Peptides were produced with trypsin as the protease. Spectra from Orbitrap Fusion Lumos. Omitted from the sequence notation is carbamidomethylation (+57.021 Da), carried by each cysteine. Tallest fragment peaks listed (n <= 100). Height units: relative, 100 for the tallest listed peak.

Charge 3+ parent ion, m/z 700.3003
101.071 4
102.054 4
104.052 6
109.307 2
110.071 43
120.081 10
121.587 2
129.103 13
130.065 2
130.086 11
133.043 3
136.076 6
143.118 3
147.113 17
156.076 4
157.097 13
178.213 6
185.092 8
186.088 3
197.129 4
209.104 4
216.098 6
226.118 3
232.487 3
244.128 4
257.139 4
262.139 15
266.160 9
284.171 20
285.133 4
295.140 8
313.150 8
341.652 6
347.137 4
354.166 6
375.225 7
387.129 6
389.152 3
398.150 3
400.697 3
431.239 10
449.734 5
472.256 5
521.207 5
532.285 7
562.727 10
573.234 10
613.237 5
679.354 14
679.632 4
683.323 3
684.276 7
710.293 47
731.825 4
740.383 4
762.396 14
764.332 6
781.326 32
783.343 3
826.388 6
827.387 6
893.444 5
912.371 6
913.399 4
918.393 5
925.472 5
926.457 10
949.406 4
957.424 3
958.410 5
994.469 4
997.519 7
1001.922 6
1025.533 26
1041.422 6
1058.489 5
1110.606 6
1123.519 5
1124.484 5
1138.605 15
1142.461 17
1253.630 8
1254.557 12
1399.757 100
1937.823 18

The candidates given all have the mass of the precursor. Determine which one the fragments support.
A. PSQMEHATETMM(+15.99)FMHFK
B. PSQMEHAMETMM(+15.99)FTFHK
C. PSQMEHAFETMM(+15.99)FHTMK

Best fit: B

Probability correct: 95%
Peak labels: 710.29 is b(6), 110.07 is immonium H, 781.33 is b(7), 284.17 is y(2), 1937.82 is y(16)-CH4SO, 147.11 is y(1), 1142.46 is b(10), 679.35 is y(5), 762.40 is y(6)-CH4SO, 129.10 is y(1)-H2O, 157.10 is a(2), 1254.56 is y(10)-CH4SO, 130.09 is y(1)-NH3, 120.08 is immonium F, 431.24 is y(3), 573.23 is b(5), 562.73 is b(10)-H2O²⁺, 266.16 is y(2)-H2O, 185.09 is b(2), 313.15 is b(3), 295.14 is b(3)-H2O, 532.29 is y(4), 216.10 is int. SQ, 827.39 is y(6)+i, 826.39 is y(6), 912.37 is b(8), 1041.42 is b(9), 104.05 is immonium M, 1058.49 is y(8), 521.21 is b(9)²⁺, 1123.52 is y(9)-CH4SO, 101.07 is immonium Q, 347.14 is b(6)-NH3²⁺, 102.05 is immonium E, 285.13 is int. FH, 257.14 is int. FH-CO, 209.10 is int. HA, 398.15 is int. MEH, 957.42 is y(7)